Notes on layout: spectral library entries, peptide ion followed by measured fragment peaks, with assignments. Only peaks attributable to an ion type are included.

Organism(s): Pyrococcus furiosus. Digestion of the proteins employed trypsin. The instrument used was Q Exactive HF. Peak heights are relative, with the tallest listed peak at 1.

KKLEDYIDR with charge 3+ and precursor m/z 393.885
	129.103 (0.674) = b2 2+
	136.076 (0.968) = Y immonium
	175.119 (1.000) = y1
	290.146 (0.609) = y2
	403.229 (0.814) = y3
	566.298 (0.413) = y4
Probability correct: 0.99